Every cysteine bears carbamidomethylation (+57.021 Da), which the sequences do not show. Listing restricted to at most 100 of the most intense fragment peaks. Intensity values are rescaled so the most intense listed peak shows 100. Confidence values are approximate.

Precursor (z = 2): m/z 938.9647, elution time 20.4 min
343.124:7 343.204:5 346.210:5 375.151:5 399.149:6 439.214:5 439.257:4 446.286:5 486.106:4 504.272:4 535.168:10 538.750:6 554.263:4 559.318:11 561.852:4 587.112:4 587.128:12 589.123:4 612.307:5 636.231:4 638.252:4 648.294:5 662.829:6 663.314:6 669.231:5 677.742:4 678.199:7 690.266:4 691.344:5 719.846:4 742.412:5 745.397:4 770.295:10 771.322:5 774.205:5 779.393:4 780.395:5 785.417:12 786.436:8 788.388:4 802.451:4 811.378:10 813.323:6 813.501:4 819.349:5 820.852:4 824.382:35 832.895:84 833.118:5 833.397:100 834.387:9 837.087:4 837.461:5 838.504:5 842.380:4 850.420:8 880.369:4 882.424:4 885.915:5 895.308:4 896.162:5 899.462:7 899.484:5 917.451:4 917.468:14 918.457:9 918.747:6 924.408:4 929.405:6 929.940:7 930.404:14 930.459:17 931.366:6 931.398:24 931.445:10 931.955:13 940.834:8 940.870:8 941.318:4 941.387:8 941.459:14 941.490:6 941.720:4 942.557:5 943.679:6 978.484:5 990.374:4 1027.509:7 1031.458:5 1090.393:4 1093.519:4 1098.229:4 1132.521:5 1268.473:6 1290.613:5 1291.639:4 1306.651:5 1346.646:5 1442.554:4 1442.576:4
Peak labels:
346.210 y2+
559.318 y4+
785.417 y6+
899.462 y7+
1027.509 y8+
719.846 y13++
832.895 y15++
439.257 b4+
779.393 b8+
850.420 b9+
978.484 b10+
882.424 y7-NH3+
1306.651 y12-NH3+
824.382 y15-NH3++
930.459 precursor-NH3++
399.149 internal PEDG
833.397 y15++ isotope
Sequence: VIPEDGPAAQNPENVK[+43.0058]R
Chance of being right: 40%

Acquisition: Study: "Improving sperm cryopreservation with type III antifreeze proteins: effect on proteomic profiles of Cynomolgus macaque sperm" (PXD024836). Experimental condition: organism: Macaca fascicularis; material: sperm. Digestion: trypsin. Note that the instrument was timsTOF Pro.